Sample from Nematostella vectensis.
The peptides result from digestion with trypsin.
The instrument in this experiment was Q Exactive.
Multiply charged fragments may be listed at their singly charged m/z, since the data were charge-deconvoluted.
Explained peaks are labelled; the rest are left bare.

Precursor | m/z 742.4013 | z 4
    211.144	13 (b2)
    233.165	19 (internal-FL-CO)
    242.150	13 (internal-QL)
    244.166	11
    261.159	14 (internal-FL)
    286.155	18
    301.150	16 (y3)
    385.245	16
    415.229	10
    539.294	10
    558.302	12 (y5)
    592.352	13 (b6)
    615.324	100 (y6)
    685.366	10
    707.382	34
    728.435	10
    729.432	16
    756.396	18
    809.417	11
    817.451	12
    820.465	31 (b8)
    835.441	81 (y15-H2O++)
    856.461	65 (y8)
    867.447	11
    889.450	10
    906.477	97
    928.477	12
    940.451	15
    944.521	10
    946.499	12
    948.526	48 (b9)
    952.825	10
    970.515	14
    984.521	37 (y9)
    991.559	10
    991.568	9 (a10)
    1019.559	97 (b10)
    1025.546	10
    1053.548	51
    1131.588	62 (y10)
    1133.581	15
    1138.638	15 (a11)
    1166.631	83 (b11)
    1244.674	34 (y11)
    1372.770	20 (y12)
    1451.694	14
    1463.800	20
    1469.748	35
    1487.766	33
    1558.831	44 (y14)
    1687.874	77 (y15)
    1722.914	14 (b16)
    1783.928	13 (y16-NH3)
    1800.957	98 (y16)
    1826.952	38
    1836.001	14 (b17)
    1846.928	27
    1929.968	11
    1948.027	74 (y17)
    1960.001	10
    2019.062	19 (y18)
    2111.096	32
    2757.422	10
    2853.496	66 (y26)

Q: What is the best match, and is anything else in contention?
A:
  IPGRPAIDQAFLEADKLFQLQGTRPNA | confident

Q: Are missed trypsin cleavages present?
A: 1 altogether: after K16.

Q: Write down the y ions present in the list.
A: y3, y5, y6, y8, y9, y10, y11, y12, y14, y15, y16, y17, y18 and y26.

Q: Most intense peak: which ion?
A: The peak at m/z 615.324 comes from y6, that is, the last 6 residues (GTRPNA), charge 1+.

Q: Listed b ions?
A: b2, b6, b8, b9, b10, b11, b16 and b17.